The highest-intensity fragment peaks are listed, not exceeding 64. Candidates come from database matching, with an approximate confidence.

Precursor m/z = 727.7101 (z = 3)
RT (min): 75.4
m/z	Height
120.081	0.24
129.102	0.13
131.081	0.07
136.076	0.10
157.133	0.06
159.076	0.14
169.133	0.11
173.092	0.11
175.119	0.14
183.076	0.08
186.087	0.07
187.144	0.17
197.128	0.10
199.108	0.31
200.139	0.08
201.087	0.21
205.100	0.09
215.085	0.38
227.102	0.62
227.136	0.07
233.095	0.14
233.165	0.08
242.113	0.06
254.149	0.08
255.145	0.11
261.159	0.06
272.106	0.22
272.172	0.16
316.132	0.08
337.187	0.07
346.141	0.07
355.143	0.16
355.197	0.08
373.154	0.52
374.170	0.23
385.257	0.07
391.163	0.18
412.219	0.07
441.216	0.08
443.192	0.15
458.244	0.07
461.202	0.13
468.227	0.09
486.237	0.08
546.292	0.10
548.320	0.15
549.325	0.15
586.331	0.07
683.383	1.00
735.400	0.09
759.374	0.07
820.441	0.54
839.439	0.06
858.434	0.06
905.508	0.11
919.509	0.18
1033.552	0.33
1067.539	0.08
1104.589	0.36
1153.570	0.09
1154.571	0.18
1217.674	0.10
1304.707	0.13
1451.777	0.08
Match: GTMTIPEFSLANVHPSNLPR - very high, 99%
Modified residues: none
Molecular formula: C96H153N27O29S
Theoretical neutral mass: 2180.1048 Da
Bonds covered: 15 of 19
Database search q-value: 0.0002
Protein match: Carbon starvation protein CstA, putative (TDE_0012, Q73RS3)
Residues: 211-230
Annotated peaks: immonium F (120.081), a2 (131.081), b2 (159.076), y1 (175.119), AN internal (186.087), PE-CO internal (199.108), TM-CO internal (205.100), TM-H2O internal (215.085), PE internal (227.102), TM internal (233.095), y2-NH3 (255.145), b3-H2O (272.106), y2 (272.172), b4-H2O (373.154), PEF internal (374.170), y3 (385.257), b4 (391.163), PSNL internal (412.219), PEFS internal (461.202), b5-H2O (486.237), y5 (586.331), y6 (683.383), y7 (820.441), y15 2+ (839.439), y8 (919.509), y9 (1033.552), y10 (1104.589), y11 (1217.674), y12 (1304.707), y13 (1451.777)

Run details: This one is from Treponema denticola ATCC 35405. Sample conditions: strain: ATCC 35405. Enzyme used for proteolysis: trypsin. MS/MS acquired on Q Exactive.